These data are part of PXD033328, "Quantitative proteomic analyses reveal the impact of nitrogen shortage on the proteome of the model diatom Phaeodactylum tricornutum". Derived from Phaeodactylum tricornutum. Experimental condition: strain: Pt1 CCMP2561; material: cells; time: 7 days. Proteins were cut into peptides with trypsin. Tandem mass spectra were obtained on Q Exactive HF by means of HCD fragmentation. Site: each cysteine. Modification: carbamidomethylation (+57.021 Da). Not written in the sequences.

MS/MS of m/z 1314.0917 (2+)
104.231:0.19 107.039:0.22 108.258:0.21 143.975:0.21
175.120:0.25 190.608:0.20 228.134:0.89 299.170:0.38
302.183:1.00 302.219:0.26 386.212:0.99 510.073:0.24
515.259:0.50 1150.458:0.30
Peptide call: INAVTGTTYYFM[Oxidation]VAGYDNDEPGGR (high)
Modifications: oxidation on M12 | Elemental formula: C115H167N29O40S | Matched intensity: 57% | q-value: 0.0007 | Source protein: Uncharacterized protein (PTTT1_LOCUS8876, A0A8J9SQA8) | Measured neutral mass: 2626.169 Da | Order not fixed by the main ion series: I1-N2, V4-V13, A14-D19, P21-G23
Interpreted peaks: 175.12 = y1 | 386.21 = y4 | 515.26 = y5 | 1150.46 = y11 | 228.13 = b2 | 299.17 = b3